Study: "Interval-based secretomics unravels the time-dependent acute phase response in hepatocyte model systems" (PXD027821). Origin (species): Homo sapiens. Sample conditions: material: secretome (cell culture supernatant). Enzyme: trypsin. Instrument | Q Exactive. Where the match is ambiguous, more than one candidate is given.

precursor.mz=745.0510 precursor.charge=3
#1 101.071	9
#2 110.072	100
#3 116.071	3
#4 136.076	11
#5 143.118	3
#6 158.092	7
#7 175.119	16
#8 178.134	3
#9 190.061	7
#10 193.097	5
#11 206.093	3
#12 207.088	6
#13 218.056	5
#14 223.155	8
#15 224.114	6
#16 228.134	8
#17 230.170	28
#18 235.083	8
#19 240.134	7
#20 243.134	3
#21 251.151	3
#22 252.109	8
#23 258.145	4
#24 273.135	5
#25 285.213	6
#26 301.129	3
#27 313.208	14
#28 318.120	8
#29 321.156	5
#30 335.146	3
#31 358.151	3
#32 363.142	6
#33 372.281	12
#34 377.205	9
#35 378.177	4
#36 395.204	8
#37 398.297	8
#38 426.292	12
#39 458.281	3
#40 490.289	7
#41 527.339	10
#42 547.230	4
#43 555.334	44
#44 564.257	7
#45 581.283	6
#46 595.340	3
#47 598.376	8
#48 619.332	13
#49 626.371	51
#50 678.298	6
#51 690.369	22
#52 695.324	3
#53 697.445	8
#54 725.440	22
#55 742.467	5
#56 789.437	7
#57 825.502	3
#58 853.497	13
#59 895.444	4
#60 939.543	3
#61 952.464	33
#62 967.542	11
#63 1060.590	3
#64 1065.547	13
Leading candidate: (+229.16)-M(+15.99)IEAVQNHIGSLNWGYR
P(correct): 0.99
Could also be: -
PTMs: a TMT 6/10/11-plex tag on the N-terminus and oxidation on M1; Formula: C96[13C]4H154N27[15N]O28S; Monoisotopic mass: 2232.1313 Da; Explained intensity: 78%; Bonds covered: 12 of 16; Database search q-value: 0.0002; From protein: Thioredoxin reductase 1, cytoplasmic (TXNRD1, Q16881); Location: 251-267; Protein's organism: Homo sapiens; Stretches of unproven order: Q6-H8, S11-L12, G15-Y16
Annotated peaks: 101.071 immonium Q | 110.072 immonium H | 136.076 immonium Y | 158.092 y1-NH3 | 175.119 y1 | 223.155 internal-HI-CO | 224.114 internal-NH-CO | 228.134 internal-VQ | 230.170 cleaved tag | 240.134 internal-IGS-H2O | 243.134 internal-IE | 251.151 internal-HI | 252.109 internal-NH | 258.145 internal-IGS | 273.135 internal-NW-CO | 301.129 internal-NW | 321.156 y2-NH3 | 358.151 internal-NWG | 377.205 b1 | 378.177 y3-NH3 | 395.204 y3 | 426.292 b2-CH4SO | 490.289 b2 | 555.334 b3-CH4SO | 564.257 y4-NH3 | 581.283 y4 | 619.332 b3 | 626.371 b4-CH4SO | 678.298 y5-NH3 | 690.369 b4 | 695.324 y5 | 725.440 b5-CH4SO | 789.437 b5 | 853.497 b6-CH4SO | 895.444 y7 | 952.464 y8 | 967.542 b7-CH4SO | 1065.547 y9